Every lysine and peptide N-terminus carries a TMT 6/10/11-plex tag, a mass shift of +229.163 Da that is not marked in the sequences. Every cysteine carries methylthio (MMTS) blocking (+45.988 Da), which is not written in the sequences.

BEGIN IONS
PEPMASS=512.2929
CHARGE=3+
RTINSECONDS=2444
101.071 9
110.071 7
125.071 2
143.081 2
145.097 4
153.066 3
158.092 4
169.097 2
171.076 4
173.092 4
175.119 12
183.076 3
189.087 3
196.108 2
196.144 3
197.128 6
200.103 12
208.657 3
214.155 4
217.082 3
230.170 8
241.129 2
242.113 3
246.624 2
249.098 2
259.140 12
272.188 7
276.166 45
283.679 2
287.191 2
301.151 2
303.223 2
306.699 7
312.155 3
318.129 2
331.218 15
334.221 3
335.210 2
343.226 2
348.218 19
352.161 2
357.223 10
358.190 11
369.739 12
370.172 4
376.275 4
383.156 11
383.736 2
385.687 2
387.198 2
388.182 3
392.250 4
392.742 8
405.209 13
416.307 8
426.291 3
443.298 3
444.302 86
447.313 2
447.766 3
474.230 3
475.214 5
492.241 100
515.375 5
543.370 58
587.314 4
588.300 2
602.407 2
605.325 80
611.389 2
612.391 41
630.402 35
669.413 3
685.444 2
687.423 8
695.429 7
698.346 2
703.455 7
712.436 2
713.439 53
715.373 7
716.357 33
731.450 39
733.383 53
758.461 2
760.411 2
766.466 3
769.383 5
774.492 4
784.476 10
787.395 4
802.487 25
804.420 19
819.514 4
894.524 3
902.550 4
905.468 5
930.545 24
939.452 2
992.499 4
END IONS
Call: TIVSTAQISETR [secure]
Stretches of unproven order: none
What each peak is: 101.07 [imm. Q]; 145.10 [int(TA-CO)]; 158.09 [y1-NH3]; 171.08 [int(ST-H2O)]; 173.09 [int(TA)]; 175.12 [y1]; 189.09 [int(ST)]; 200.10 [int(AQ)]; 217.08 [int(SE)]; 230.17 [whole tag]; 246.62 [y4(2+)]; 259.14 [y2-NH3]; 276.17 [y2]; 301.15 [int(TAQ)]; 303.22 [a1]; 318.13 [int(SET)]; 331.22 [b1]; 358.19 [y6-H2O(2+)]; 387.20 [y3-H2O]; 388.18 [y3-NH3]; 405.21 [y3]; 416.31 [a2]; 426.29 [b2-H2O]; 444.30 [b2]; 474.23 [y4-H2O]; 475.21 [y4-NH3]; 492.24 [y4]; 515.38 [a3]; 543.37 [b3]; 587.31 [y5-H2O]; 588.30 [y5-NH3]; 602.41 [a4]; 605.33 [y5]; 612.39 [b4-H2O]; 630.40 [b4]; 703.46 [a5]; 713.44 [b5-H2O]; 715.37 [y6-H2O]; 716.36 [y6-NH3]; 731.45 [b5]; 733.38 [y6]; 774.49 [a6]; 784.48 [b6-H2O]; 787.40 [y7-NH3]; 802.49 [b6]; 804.42 [y7]; 902.55 [a7]; 905.47 [y8]; 930.55 [b7]; 992.50 [y9]

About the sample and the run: The sample analysed here came from Mus musculus. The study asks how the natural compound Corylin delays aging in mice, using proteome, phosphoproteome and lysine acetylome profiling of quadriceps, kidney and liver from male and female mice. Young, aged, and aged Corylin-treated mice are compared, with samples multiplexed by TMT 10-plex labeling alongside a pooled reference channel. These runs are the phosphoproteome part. The sample: strain: C57BL/6J; material: quadriceps muscle; extract: TiO2 phosphopeptide enrichment (acetyl-lysine flow-through); sex: female; mixed groups: young, aged, aged + Corylin, pooled reference. The protein sample was treated with trypsin for digestion. Source instrument: Orbitrap Fusion Lumos.